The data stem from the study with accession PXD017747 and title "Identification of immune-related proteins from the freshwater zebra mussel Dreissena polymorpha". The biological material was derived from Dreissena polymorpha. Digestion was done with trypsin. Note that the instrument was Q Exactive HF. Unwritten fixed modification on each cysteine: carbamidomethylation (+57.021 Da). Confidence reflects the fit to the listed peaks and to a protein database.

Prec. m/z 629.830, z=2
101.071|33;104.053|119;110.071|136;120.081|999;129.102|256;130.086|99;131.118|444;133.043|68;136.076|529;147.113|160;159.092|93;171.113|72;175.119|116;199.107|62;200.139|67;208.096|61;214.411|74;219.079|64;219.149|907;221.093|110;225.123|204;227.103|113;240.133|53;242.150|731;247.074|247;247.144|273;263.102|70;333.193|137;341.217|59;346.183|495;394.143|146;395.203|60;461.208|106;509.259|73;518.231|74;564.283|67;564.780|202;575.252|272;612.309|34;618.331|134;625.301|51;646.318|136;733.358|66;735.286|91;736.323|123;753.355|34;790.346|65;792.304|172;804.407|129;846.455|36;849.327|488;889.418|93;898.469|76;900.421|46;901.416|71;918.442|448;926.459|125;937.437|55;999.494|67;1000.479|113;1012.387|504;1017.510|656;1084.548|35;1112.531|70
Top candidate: LQVNADREWK, secure, 99%
PTMs: none; Elemental formula: C55H87N17O17; Theoretical neutral mass: 1257.6466 Da; Explained intensity: 35%; Cleavages seen: 7 of 9; Source protein: Apple domain-containing protein (DPMN_062230, A0A9D4C9F4); Measured neutral mass: 1257.645 Da
Peak assignments:
101.07 → imm Q
129.10 → y1-H2O
130.09 → y1-NH3
147.11 → y1
159.09 → imm W
225.12 → b2-NH3
242.15 → b2
333.19 → y2
341.22 → b3
509.26 → y8++
564.28 → y9-H2O++
564.78 → y9-NH3++
618.33 → y4
733.36 → y5
804.41 → y6
898.47 → a8
900.42 → y7-H2O
901.42 → y7-NH3
918.44 → y7
926.46 → b8
999.49 → y8-H2O
1000.48 → y8-NH3
1017.51 → y8
1084.55 → a9
1112.53 → b9